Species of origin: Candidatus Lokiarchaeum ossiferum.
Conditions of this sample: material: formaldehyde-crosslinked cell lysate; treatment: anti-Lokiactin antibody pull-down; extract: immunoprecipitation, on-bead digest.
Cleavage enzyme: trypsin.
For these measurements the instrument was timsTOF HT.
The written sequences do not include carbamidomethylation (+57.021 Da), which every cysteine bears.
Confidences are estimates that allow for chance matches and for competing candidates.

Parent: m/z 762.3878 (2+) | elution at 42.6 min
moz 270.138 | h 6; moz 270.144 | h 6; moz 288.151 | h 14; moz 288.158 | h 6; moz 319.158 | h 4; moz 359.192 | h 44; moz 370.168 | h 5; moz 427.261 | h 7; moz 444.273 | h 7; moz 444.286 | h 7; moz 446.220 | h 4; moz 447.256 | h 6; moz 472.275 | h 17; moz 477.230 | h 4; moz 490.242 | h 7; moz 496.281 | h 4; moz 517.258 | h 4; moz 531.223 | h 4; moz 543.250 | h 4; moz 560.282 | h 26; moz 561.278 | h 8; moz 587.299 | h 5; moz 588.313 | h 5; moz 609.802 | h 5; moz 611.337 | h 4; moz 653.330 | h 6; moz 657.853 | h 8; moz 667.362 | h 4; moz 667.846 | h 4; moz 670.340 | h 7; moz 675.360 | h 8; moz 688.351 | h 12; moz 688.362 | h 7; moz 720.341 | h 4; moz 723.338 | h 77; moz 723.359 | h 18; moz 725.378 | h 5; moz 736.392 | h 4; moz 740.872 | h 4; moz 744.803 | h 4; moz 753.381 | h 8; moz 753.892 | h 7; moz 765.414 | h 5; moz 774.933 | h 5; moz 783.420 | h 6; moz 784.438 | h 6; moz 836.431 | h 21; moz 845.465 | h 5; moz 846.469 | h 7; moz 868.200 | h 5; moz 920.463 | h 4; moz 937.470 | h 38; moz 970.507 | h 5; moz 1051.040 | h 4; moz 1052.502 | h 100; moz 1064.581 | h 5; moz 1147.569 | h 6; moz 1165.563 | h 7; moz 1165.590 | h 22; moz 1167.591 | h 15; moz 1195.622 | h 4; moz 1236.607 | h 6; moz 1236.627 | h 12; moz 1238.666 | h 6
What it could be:
1. SSLAIDTIYAEGQR: 99%
Error: -1.1 ppm
Share of listed intensity explained: 62%
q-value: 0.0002
Measured neutral mass: 1522.761 Da
Fragment ions: 560.282 -> y5, 723.338 -> y6, 836.431 -> y7, 937.470 -> y8, 1052.502 -> y9, 1165.590 -> y10, 1236.627 -> y11, 675.360 -> y12++, 288.158 -> b3, 359.192 -> b4, 472.275 -> b5, 587.299 -> b6, 688.351 -> b7, 543.250 -> y5-NH3, 920.463 -> y8-NH3, 1147.569 -> y10-H2O, 609.802 -> y11-H2O++, 270.144 -> b3-H2O, 670.340 -> b7-H2O, 783.420 -> b8-H2O, 753.381 -> prec-H2O++